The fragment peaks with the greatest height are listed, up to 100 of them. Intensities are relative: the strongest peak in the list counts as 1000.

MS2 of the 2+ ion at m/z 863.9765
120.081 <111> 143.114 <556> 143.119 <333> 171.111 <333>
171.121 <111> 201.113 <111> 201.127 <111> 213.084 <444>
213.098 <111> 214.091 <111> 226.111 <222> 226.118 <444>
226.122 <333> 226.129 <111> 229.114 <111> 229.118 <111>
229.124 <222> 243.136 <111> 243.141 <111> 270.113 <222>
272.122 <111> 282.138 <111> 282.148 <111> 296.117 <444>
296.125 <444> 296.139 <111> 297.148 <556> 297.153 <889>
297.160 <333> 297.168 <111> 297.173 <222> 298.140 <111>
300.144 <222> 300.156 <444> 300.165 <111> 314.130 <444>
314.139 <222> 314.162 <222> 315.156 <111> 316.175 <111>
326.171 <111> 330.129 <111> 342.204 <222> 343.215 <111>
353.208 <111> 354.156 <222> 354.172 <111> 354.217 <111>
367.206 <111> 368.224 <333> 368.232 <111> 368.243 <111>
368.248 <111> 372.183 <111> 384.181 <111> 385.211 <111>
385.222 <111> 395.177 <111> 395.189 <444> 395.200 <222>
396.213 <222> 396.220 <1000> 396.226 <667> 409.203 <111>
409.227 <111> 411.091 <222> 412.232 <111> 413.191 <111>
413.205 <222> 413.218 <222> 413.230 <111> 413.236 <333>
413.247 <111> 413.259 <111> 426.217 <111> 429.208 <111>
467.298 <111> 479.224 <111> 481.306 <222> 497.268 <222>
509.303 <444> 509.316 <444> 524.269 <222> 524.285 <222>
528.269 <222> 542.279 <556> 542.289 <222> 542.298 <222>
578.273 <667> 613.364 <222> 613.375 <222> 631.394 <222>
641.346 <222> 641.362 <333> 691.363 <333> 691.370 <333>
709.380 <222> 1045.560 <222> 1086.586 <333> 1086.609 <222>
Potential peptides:
1. AVEIEVPQAVLPDTVF (highly likely)
Modifications: none | Precursor error: +11.3 ppm | Matched intensity: 17% | Bonds covered: 7 of 15 | From protein: Cytochrome f (petA, P23577) | Precursor neutral mass: 1725.938 Da | Specificity: one end was not made by the enzyme | Stretches of unproven order: A1-V2, P7-V10, P12-F16
Annotated peaks: 578.273 = y5+ | 691.363 = y6+ | 1086.586 = y10+ | 171.111 = b2+ | 300.156 = b3+ | 413.236 = b4+ | 542.279 = b5+ | 641.346 = b6+ | 282.148 = b3-H2O+ | 524.269 = b5-H2O+ | 143.119 = a2+ | 120.081 = immonium F

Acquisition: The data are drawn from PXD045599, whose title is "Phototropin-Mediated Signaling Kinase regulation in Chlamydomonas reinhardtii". The sample was taken from Chlamydomonas reinhardtii. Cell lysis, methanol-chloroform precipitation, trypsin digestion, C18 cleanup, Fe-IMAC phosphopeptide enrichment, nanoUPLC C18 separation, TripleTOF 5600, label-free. Digestion enzyme: trypsin. The instrument in this experiment was TripleTOF 5600.